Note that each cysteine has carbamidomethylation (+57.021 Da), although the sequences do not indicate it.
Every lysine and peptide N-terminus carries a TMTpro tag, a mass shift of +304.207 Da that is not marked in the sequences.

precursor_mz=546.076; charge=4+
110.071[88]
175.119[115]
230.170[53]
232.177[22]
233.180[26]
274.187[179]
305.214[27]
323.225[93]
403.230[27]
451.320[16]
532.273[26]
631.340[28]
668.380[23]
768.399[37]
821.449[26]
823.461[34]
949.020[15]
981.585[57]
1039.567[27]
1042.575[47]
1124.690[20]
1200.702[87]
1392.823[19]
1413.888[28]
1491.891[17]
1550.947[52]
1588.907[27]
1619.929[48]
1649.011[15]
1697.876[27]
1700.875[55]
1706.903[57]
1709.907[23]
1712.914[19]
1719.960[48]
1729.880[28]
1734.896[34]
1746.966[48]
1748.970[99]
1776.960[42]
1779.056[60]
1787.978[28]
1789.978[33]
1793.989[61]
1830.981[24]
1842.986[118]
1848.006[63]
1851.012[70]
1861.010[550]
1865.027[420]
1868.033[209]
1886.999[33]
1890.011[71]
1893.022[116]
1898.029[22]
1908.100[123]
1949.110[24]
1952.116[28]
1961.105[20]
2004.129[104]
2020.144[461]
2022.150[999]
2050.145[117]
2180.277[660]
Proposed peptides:
* EKDKHVEEVR (0.90)
Elemental formula: C77[13C]21H164N20[15N]6O28; Calculated mass: 2180.2735 Da; Cleavages seen: 7 of 9; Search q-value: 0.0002; Precursor neutral mass: 2180.275 Da; Residues the ladder does not order: E1-D3
Marked peaks: 274.187 (y2); 1908.100 (b8); 175.119 (y1); 110.071 (immonium H); 1200.702 (y7); 1779.056 (b7); 981.585 (b3); 1550.947 (b5); 768.399 (y6); 1413.888 (b4); 631.340 (y5); 403.230 (y3); 305.214 (whole tag); 532.273 (y4)

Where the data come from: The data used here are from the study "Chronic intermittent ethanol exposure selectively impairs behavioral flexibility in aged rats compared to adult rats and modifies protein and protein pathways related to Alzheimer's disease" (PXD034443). The sample was sourced from Rattus norvegicus. Experimental condition: material: hippocampus; time: aged (70 weeks old at start); tmt mix: ethanol gavage and water gavage rats; fraction: 1. The peptides come from proteins digested with trypsin. Instrument = Q Exactive HF.